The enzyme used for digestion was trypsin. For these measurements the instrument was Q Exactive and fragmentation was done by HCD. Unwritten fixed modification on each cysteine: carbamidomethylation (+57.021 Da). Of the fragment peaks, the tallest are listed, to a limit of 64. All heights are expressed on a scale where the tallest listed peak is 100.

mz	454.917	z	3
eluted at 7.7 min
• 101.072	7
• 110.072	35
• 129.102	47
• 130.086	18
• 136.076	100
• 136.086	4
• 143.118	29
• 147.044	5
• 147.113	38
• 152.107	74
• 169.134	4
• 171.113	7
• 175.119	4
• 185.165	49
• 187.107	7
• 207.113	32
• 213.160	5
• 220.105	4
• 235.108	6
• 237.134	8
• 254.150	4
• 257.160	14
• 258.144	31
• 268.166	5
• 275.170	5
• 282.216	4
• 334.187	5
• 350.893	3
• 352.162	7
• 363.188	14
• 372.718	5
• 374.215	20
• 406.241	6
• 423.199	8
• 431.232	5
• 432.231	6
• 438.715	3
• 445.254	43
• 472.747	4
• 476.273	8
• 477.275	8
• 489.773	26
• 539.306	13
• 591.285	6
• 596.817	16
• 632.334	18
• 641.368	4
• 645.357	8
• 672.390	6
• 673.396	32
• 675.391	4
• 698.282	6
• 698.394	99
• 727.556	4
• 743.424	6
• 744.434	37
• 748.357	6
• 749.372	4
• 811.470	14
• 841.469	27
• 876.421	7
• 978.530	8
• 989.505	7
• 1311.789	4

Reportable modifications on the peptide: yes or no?
Yes, it bears crotonylation on K6.

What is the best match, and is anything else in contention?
{"VADVHK(+68.03)EQLQK": "very strong"}

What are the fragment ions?
mz,ion
101.072,Imm-Q
110.072,Imm-H
129.102,y1-18
130.086,y1-17
143.118,a2
147.113,y1
171.113,b2
257.160,y2-18
258.144,a3
275.170,y2
352.162,internal DVH
423.199,internal ADVH
489.773,y7^2+
539.306,y8^2+
591.285,internal HK(+68.03)EQ
596.817,y9^2+
632.334,y10^2+
645.357,y5
841.469,y6
978.530,y7